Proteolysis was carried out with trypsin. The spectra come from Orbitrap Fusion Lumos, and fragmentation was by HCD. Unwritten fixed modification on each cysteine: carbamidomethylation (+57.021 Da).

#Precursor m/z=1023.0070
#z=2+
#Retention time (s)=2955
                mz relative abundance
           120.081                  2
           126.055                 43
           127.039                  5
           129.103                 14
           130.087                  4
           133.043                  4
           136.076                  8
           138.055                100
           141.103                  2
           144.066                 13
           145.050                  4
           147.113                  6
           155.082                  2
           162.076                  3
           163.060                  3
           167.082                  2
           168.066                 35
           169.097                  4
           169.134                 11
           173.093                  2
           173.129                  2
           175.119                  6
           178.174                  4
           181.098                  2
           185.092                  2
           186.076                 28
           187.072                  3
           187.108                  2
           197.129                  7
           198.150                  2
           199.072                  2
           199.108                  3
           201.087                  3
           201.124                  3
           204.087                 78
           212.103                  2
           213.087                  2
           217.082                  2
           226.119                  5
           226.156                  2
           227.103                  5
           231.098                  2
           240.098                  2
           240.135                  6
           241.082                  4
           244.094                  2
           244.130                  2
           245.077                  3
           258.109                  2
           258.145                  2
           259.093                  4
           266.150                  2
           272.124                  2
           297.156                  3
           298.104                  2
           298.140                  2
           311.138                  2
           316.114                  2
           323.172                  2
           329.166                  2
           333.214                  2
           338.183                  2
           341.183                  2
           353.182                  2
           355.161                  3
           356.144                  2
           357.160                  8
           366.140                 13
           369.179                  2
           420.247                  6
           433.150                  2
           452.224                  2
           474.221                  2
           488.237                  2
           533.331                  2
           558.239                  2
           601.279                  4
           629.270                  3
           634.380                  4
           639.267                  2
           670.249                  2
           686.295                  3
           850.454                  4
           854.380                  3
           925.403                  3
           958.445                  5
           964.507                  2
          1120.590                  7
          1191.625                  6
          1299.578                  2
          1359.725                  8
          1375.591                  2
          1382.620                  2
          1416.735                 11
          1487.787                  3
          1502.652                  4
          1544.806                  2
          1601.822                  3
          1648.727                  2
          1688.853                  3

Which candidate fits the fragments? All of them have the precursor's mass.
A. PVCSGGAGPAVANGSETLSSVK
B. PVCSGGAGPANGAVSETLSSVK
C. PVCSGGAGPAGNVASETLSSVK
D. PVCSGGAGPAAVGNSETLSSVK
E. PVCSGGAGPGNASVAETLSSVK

PVCSGGAGPAAVGNSETLSSVK, listed as D.

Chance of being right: 99%
Interpreted peaks: 129.103 is y(1)-H2O, 130.087 is y(1)-NH3, 133.043 is immonium C(cam), 147.113 is y(1), 169.134 is a(2), 197.129 is b(2), 329.166 is a(3), 333.214 is y(3), 357.160 is b(3), 420.247 is y(4), 533.331 is y(5), 558.239 is b(6), 601.279 is a(7), 629.270 is b(7), 634.380 is y(6), 686.295 is b(8), 850.454 is y(8), 854.380 is b(10), 964.507 is y(9), 1120.590 is y(11), 1191.625 is y(12), 1359.725 is y(14), 1416.735 is y(15), 1487.787 is y(16), 1544.806 is y(17), 1601.822 is y(18), 1688.853 is y(19)